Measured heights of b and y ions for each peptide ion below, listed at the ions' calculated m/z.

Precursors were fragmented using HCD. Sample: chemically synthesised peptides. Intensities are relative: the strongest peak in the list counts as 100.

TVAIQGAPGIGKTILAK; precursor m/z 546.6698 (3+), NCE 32
	1253.758:2 [y13]
	1125.699:21 [y12]
	1068.678:5 [y11]
	997.640:99 [y10]
	900.588:9 [y9]
	843.566:3 [y8]
	768.977:1 [y16++]
	730.482:25 [y7]
	719.443:55 [y15++]
	710.930:4 [b15++]
	683.924:22 [y14++]
	673.461:2 [y6]
	627.382:58 [y13++]
	563.353:49 [y12++]
	545.366:6 [y5]
	534.842:15 [y11++]
	499.324:100 [y10++]
	450.797:6 [y9++]
	444.318:3 [y4]
	422.287:1 [y8++]
	385.245:6 [b4]
	365.745:2 [y7++]
	331.234:9 [y3]
	272.160:69 [b3]
	218.150:14 [y2]
	201.123:98 [b2]
	147.113:17 [y1]

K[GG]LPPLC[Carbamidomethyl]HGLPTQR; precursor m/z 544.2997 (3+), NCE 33
	1178.610:3 [y10]
	1081.557:1 [y9]
	968.473:4 [y8]
	808.442:5 [y7]
	694.877:1 [y12++]
	671.383:8 [y6]
	638.335:100 [y11++]
	614.362:1 [y5]
	589.809:18 [y10++]
	541.282:2 [y9++]
	501.278:10 [y4]
	484.740:2 [y8++]
	404.725:2 [y7++]
	356.229:6 [b2]
	175.119:4 [y1]

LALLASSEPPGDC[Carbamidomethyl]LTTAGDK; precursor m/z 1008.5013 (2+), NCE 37
	1534.669:2 [y15]
	1447.637:2 [y14]
	1231.562:100 [y12]
	1134.510:36 [y11]
	1037.457:15 [y10]
	980.435:7 [y9]
	865.408:24 [y8]
	705.378:7 [y7]
	616.285:18 [y12++]
	592.294:22 [y6]
	567.758:9 [y11++]
	491.246:17 [y5]
	482.334:2 [b5]
	411.297:7 [b4]
	390.198:18 [y4]
	319.161:13 [y3]
	298.213:100 [b3]
	262.140:2 [y2]
	185.128:89 [b2]
	147.113:5 [y1]

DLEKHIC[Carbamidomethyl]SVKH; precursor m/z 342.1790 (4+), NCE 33
	880.446:1 [y7]
	743.387:5 [y6]
	630.303:10 [y5]
	569.295:5 [y9++]
	504.774:3 [y8++]
	470.272:8 [y4]
	440.727:14 [y7++]
	417.561:2 [y10+++]
	383.240:3 [y3]
	379.866:3 [y9+++]
	372.197:7 [y6++]
	336.852:2 [y8+++]
	315.655:8 [y5++]
	312.161:1 [b5++]
	294.153:4 [y7+++]
	284.172:10 [y2]
	235.640:1 [y4++]
	229.118:2 [b2]
	156.077:100 [y1]

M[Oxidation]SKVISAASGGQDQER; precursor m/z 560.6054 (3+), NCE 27
	1018.455:1 [y10]
	1005.503:3 [b11]
	947.418:12 [y9]
	891.460:11 [b9]
	876.381:86 [y8]
	804.428:40 [b8]
	789.349:100 [y7]
	753.349:1 [b15++]
	733.391:54 [b7]
	732.327:65 [y6]
	688.827:2 [b14++]
	675.306:29 [y5]
	662.354:15 [b6]
	624.798:1 [b13++]
	575.322:15 [b5]
	567.285:2 [b12++]
	547.247:67 [y4]
	509.731:1 [y10++]
	503.255:5 [b11++]
	474.745:4 [b10++]
	474.212:10 [y9++]
	462.238:7 [b4]
	446.234:19 [b9++]
	438.694:50 [y8++]
	432.220:24 [y3]
	402.718:29 [b8++]
	395.178:21 [y7++]
	367.199:27 [b7++]
	366.667:11 [y6++]
	363.170:3 [b3]
	338.156:10 [y5++]
	331.681:4 [b6++]
	304.162:13 [y2]
	235.075:3 [b2]
	175.119:13 [y1]

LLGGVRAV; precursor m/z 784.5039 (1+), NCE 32
	667.425:24 [b7]
	596.388:100 [b6]
	558.336:12 [y6]
	501.314:4 [y5]
	440.287:23 [b5]
	345.224:15 [y3]
	341.218:26 [b4]
	284.197:6 [b3]
	227.175:16 [b2]

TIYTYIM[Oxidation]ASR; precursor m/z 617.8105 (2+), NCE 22
	1020.482:100 [y8]
	857.419:37 [y7]
	756.371:26 [y6]
	642.313:2 [b5]
	593.308:22 [y5]
	567.287:1 [y9++]
	510.745:49 [y8++]
	480.223:11 [y4]
	479.250:8 [b4]
	378.689:3 [y6++]
	378.202:12 [b3]
	333.188:6 [y3]
	262.151:3 [y2]
	215.139:58 [b2]
	175.119:2 [y1]

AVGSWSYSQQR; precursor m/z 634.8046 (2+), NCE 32
	1098.496:83 [y9]
	1041.475:14 [y8]
	954.443:44 [y7]
	768.363:100 [y6]
	751.341:4 [b7]
	681.331:42 [y5]
	518.268:35 [y4]
	501.246:4 [b5]
	477.725:5 [y7++]
	431.236:7 [y3]
	315.166:8 [b4]
	303.178:7 [y2]
	228.134:13 [b3]
	175.119:14 [y1]
	171.113:40 [b2]